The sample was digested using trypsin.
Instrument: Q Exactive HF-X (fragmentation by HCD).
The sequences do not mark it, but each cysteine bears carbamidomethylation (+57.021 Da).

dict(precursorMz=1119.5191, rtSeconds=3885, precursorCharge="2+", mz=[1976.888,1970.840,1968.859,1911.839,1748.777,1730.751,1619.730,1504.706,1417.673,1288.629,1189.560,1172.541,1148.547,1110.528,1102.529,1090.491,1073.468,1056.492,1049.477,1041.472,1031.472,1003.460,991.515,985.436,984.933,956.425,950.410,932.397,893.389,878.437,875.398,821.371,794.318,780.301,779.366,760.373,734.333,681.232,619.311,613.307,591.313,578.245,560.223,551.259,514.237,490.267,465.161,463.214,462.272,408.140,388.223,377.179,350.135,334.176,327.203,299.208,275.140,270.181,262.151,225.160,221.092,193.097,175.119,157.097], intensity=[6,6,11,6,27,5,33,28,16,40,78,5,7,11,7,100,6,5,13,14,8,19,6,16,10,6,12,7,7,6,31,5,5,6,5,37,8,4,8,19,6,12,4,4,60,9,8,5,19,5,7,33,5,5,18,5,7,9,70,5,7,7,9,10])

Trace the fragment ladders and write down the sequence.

A precursor at m/z 1119.5191 with charge 2+ means a neutral mass of 2237.024 Da.

From a start of water plus a proton (19.018), the y ions read from the C-terminal end:
y1 175.119: +156.101 = R
y2 262.151: +87.032 = S
y3 377.179: +115.028 = D
y4 514.237: +137.058 = H
y5 613.307: +99.070 = V
y6 760.373: +147.066 = F
y7 875.398: +115.025 = D
y8 1003.460: +128.062 = Q
y9 1090.491: +87.031 = S
y10 1189.560: +99.069 = V
y11 1288.629: +99.069 = V
y12 1417.673: +129.044 = E
y13 1504.706: +87.033 = S
y14 1619.730: +115.024 = D
y15 1748.777: +129.047 = E
y16 1911.839: +163.062 = Y
y17 1968.859: +57.020 = G
Going from the last y ion to the whole peptide (MH+): 269.17 = a gap that could be L/I + R

b series read N-terminus first; origin at a proton (1.007):
b ion 157.097: +156.090 = a gap that could be R, or G + V
b ion 270.181: +113.084 = L/I
b ion 327.203: +57.022 = G
b ion 490.267: +163.064 = Y
b ion 619.311: +129.044 = E
b ion 734.333: +115.022 = D
b ion 821.371: +87.038 = S
b ion 950.410: +129.039 = E
b ion 1049.477: +99.067 = V
b ion 1148.547: +99.070 = V
b ion 1976.888: +828.341 = a gap of unknown composition
From the last b ion up to MH+ less water: 243.13 = a gap that could be D + K, or R + S

These singly charged ions give only part of the sequence: <gap 156.090>LGYEDSEVVSQDFVHDSR. Mass does not tell L from I, so L stands for either.

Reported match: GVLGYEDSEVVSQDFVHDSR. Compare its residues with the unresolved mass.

Gap 156.090 -> GV (156.090)
Whole peptide: calculated 2237.024 Da, measured 2237.024.

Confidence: near certain, 99%
Fragment ions:
- b2+, 157.097
- y1+, 175.119
- int(GY-CO), 193.097
- int(GY), 221.092
- y2+, 262.151
- b3+, 270.181
- a4+, 299.208
- b4+, 327.203
- int(LGY), 334.176
- int(GYE), 350.135
- y3+, 377.179
- int(YED), 408.140
- a5+, 462.272
- int(GYED), 465.161
- b5+, 490.267
- y4+, 514.237
- a6+, 591.313
- y5+, 613.307
- b6+, 619.311
- b7+, 734.333
- y6+, 760.373
- b8+, 821.371
- y7+, 875.398
- b9-H2O+, 932.397
- b9+, 950.410
- y16++, 956.425
- y17++, 984.933
- y17++ iso1, 985.436
- y8+, 1003.460
- b10-H2O+, 1031.472
- y18++, 1041.472
- b10+, 1049.477
- y9-NH3+, 1073.468
- y9+, 1090.491
- b11+, 1148.547
- y10-NH3+, 1172.541
- y10+, 1189.560
- y11+, 1288.629
- y12+, 1417.673
- y13+, 1504.706
- y14+, 1619.730
- y15-H2O+, 1730.751
- y15+, 1748.777
- y16+, 1911.839
- y17+, 1968.859
- b18+, 1976.888